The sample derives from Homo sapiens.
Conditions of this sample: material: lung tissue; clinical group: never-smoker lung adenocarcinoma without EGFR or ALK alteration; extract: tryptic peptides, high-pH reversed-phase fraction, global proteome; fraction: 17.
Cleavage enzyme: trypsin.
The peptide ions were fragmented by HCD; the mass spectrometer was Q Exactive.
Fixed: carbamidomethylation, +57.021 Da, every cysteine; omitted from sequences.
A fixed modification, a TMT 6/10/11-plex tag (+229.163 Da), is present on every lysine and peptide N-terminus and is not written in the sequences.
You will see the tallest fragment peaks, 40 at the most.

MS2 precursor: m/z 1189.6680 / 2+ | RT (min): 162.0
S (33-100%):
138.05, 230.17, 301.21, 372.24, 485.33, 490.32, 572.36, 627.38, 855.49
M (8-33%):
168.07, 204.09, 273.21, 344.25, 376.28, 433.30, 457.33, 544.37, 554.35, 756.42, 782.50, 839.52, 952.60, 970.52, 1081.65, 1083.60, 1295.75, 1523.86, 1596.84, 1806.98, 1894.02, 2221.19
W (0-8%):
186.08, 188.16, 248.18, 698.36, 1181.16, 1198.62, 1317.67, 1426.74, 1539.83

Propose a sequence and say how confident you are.
AALSPLGIEVDIDVEHGGK, very high, 99%

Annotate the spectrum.
- 230.17: intact tag
- 273.21: a1
- 301.21: b1
- 344.25: a2
- 372.24: b2
- 376.28: y1
- 433.30: y2
- 457.33: a3
- 485.33: b3
- 490.32: y3
- 544.37: a4
- 554.35: b4-H2O
- 572.36: b4
- 627.38: y4
- 756.42: y5
- 782.50: b6
- 839.52: b7
- 855.49: y6
- 952.60: b8
- 970.52: y7
- 1081.65: b9
- 1083.60: y8
- 1181.16: precursor-NH3²⁺
- 1198.62: y9
- 1295.75: b11
- 1426.74: y11
- 1523.86: b13
- 1539.83: y12
- 1596.84: y13
- 1806.98: y15
- 1894.02: y16

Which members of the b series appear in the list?
b1, b2, b3, b4, b6, b7, b8, b9, b11 and b13.